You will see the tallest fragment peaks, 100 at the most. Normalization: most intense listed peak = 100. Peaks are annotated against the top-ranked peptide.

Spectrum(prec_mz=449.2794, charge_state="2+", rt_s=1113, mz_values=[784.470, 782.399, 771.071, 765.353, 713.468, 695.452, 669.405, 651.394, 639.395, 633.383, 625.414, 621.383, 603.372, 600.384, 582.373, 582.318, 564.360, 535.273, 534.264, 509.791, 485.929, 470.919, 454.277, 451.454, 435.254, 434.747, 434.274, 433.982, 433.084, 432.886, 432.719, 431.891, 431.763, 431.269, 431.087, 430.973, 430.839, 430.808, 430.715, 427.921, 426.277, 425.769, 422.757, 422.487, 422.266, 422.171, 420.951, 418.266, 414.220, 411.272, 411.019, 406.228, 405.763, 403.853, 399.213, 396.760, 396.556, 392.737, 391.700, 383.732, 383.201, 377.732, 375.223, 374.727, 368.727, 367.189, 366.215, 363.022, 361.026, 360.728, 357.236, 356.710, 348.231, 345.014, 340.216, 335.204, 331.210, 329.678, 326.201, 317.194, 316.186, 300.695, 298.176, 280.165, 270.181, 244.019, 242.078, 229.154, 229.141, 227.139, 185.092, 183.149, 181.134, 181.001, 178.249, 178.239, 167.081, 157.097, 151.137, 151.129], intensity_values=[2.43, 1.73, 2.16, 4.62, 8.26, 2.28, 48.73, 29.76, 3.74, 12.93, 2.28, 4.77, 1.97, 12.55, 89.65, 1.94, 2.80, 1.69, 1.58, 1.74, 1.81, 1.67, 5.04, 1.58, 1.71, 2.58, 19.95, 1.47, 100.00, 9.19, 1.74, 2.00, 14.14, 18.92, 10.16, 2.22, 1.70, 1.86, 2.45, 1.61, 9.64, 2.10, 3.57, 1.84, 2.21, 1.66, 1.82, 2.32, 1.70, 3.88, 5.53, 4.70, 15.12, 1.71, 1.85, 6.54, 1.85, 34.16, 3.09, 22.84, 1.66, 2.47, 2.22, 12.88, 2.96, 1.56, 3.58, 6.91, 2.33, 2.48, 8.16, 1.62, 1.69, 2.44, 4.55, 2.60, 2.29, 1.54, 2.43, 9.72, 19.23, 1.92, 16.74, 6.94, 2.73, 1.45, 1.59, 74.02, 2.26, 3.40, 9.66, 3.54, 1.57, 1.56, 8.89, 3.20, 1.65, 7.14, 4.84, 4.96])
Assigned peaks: 157.097 a2 | 167.081 b2-H2O | 185.092 b2 | 229.154 y2 | 270.181 a3 | 280.165 b3-H2O | 298.176 b3 | 300.695 y5 2+ | 316.186 y3 | 326.201 b6-H2O 2+ | 335.204 b6 2+ | 348.231 y6-H2O 2+ | 357.236 y6 2+ | 374.727 b7-H2O 2+ | 375.223 b7-NH3 2+ | 383.732 b7 2+ | 396.760 y7-H2O 2+ | 405.763 y7 2+ | 454.277 b4 | 564.360 b5-H2O | 582.373 b5 | 600.384 y5 | 651.394 b6-H2O | 669.405 b6 | 695.452 y6-H2O | 713.468 y6
Candidates:
* SPLRKSPL	very strong, 99%
Mods: none; Precursor mass error: -0.1 ppm; Source protein: Serine/threonine-protein kinase N1 (PKN1, Q16512); Residues: 603-610; Measured neutral mass: 896.544 Da

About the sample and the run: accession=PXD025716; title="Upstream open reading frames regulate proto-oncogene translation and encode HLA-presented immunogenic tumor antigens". Sampled organism(s): Homo sapiens. The sample: material: CD34-enriched hematopoietic progenitor cells from mobilized blood; clinical group: benign (no hematological malignancy); extract: HLA class I peptides (W6/32 immunoaffinity); method: nano-LC-MS/MS, Orbitrap Fusion Lumos, CID, positive. The spectra come from peptides that were not subjected to protease digestion. Ion dissociation was performed by CID.